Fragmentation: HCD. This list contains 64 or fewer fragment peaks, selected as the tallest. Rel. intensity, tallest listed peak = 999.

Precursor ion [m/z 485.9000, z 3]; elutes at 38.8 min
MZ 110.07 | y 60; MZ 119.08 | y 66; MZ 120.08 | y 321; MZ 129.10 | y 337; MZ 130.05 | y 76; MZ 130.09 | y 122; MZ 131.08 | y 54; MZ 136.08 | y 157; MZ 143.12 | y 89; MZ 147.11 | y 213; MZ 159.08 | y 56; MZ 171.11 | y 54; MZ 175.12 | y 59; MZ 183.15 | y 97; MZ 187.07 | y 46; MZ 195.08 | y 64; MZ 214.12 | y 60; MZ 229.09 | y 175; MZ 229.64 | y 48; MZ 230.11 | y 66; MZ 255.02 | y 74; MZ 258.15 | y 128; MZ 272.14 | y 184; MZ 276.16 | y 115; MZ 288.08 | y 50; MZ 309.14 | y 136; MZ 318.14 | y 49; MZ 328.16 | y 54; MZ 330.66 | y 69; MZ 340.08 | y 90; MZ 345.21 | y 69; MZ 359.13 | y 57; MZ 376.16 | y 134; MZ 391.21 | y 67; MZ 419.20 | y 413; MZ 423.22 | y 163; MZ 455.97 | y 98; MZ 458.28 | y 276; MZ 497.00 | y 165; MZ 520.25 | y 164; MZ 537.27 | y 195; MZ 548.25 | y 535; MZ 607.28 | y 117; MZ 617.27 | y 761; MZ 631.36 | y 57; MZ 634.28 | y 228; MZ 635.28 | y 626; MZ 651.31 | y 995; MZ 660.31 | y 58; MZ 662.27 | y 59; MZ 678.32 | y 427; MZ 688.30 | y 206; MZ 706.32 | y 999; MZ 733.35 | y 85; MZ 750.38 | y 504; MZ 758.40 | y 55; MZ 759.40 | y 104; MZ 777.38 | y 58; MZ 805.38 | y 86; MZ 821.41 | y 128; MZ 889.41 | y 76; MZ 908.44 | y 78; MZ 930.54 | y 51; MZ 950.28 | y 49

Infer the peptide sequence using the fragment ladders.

For precursor m/z 485.9000 and charge 3+: neutral mass 1454.678 Da.

y ladder, starting at 19.018 for water plus a proton, read from the C-terminus:
y1 147.11: +128.09 = K
y2 276.16: +129.05 = E
y3 423.22: +147.06 = F
y4 537.27: +114.05 = N
y5 651.31: +114.04 = N
y6 750.38: +99.07 = V
y7 821.41: +71.03 = A
y8 908.44: +87.03 = S
From the end of the y ladder to the whole peptide (MH+): 547.25 = unidentified residues

b ladder, starting at 1.007 for a proton, read from the N-terminus:
b2 272.14: +271.13 = a gap (could be D + R, in either order)
b3 419.20: +147.06 = F
b4 548.25: +129.05 = E
b5 635.28: +87.03 = S
b6 706.32: +71.04 = A
b7 805.38: +99.06 = V

Reading, N- to C-terminus: [271.13 Da]FESAVNNFEK (unresolved stretches are given as masses).

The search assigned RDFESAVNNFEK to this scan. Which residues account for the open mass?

Gap 271.13 -> RD (271.128)
The peptide's calculated mass is 1454.679 Da.

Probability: 0.99
Fragment assignments:
ion	m/z
immonium F	120.08
y1-H2O	129.10
y1-NH3	130.09
SA-CO internal	131.08
AV-CO internal	143.12
y1	147.11
SA internal	159.08
AV internal	171.11
VN internal	214.12
NN internal	229.09
y2-H2O	258.15
b2	272.14
y2	276.16
b5-H2O(2+)	309.14
b5(2+)	318.14
VNN internal	328.16
NNF internal	376.16
a3	391.21
b3	419.20
y3	423.22
a4	520.25
y4	537.27
b4	548.25
a5	607.28
b5-H2O	617.27
y5-NH3	634.28
b5	635.28
y5	651.31
a6	678.32
b6-H2O	688.30
b6	706.32
y6-NH3	733.35
y6	750.38
b7	805.38
y7	821.41
y8	908.44